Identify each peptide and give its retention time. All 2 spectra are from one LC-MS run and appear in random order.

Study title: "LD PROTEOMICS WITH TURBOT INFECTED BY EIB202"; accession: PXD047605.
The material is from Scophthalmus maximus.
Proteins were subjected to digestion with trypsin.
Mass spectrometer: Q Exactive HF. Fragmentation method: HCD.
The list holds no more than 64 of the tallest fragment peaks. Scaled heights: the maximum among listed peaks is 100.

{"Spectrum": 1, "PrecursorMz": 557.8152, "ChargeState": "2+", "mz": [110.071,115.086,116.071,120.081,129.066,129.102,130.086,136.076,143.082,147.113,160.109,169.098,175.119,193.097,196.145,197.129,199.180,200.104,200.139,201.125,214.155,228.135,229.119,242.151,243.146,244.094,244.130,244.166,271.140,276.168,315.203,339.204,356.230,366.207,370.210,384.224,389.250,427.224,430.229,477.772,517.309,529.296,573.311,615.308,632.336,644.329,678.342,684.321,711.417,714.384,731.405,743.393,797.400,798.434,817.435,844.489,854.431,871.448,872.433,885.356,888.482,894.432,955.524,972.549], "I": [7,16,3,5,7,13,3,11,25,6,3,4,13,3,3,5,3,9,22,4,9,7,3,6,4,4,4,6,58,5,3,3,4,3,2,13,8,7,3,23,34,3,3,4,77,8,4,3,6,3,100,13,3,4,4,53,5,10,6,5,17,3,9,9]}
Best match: AAQIVN[Deamidated]QLTR, probability 0.99
Peak labels: y1 175.119; y2 276.168; y3 389.250; y4 517.309; y5 632.336; y6 731.405; y6²⁺ 366.207; y7 844.489; y8 972.549; b2 143.082; b3 271.140; b4 384.224; y5-NH3 615.308; y6-NH3 714.384; y8-NH3 955.524; y8-H2O²⁺ 477.772; a2 115.086; a3 243.146; a4 356.230; AQ internal 200.104; QI-CO internal 214.155; QI internal 242.151; N[Deamidated]Q internal 244.094
Retention time: 17.1 min

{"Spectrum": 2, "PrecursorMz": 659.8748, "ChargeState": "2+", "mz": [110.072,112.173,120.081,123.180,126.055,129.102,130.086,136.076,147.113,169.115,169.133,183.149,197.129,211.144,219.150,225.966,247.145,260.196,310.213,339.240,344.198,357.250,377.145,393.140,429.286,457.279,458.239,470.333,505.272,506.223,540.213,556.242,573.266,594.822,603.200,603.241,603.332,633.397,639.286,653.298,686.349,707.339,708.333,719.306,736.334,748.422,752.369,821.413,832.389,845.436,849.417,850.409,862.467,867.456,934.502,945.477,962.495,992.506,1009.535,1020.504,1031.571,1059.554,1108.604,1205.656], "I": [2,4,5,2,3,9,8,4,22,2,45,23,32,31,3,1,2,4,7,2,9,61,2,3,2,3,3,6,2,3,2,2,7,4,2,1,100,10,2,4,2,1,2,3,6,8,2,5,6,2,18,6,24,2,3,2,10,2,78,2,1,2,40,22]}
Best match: IPVFNDYLPLK, probability 0.99
Peak labels: y1 147.113; y2 260.196; y3 357.250; y4 470.333; y5 633.397; y6 748.422; y7 862.467; y8 1009.535; y8²⁺ 505.272; y9 1108.604; y10 1205.656; y10²⁺ 603.332; b2 211.144; b3 310.213; b4 457.279; b6 686.349; b7 849.417; b8 962.495; b9 1059.554; y1-H2O 129.102; y1-NH3 130.086; y3-H2O 339.240; y7-NH3 845.436; y8-NH3 992.506; y10-NH3²⁺ 594.822; b7-NH3 832.389; b8-NH3 945.477; a2 183.149; a4 429.286; a8 934.502; PV-CO internal 169.133; PV internal 197.129; VF-CO internal 219.150; VF internal 247.145; PVF internal 344.198; FND internal 377.145; NDY internal 393.140; PVFN internal 458.239; NDYL internal 506.223; FNDY internal 540.213; PVFND internal 573.266; PVFNDY internal 736.334; imm. F 120.081; imm. Y 136.076
Retention time: 65.7 min